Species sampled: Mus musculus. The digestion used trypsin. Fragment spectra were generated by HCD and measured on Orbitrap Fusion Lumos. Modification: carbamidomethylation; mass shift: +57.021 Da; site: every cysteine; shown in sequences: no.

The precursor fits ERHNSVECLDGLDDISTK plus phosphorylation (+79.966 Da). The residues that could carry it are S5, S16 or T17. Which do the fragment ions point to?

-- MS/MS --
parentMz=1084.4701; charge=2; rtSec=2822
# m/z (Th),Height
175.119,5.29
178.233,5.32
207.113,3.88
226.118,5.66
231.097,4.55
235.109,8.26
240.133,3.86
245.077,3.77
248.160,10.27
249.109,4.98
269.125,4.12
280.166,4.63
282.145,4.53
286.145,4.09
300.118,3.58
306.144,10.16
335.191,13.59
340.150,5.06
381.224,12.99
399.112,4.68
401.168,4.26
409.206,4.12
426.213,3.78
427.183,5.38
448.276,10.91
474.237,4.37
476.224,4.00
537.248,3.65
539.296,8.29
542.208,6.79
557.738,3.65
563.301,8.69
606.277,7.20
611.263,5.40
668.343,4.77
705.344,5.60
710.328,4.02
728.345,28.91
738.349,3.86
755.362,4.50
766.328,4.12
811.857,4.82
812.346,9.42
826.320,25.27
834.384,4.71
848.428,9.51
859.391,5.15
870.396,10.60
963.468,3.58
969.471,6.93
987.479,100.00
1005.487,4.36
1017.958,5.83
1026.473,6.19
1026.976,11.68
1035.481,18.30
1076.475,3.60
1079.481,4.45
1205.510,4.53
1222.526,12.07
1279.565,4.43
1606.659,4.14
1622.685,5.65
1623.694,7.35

The modification is placed on S5, which gives ERHNS(ph)VECLDGLDDISTK. y3 at 335.191, y4 at 448.276 and y8 at 848.428 can be matched with the modification on S5, but not with it on S16. Putting the modification on S5 matches y2 at 248.160, y3 at 335.191 and y4 at 448.276; putting it on T17 does not.

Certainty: confident
Peak annotations: 248.160 = y2 | 269.125 = b2-NH3 | 286.145 = b2 | 335.191 = y3 | 401.168 = int(DGLD) | 448.276 = y4 | 537.248 = b4 | 563.301 = y5 | 606.277 = b5-H3PO4 | 705.344 = b6-H3PO4 | 811.857 = b14-H3PO4++ | 834.384 = b7-H3PO4 | 848.428 = y8 | 963.468 = y9 | 1035.481 = prec-H3PO4++ | 1222.526 = b10-H3PO4 | 1279.565 = b11-H3PO4 | 1622.685 = b14-H3PO4 | 1623.694 = b14-H3PO4 iso1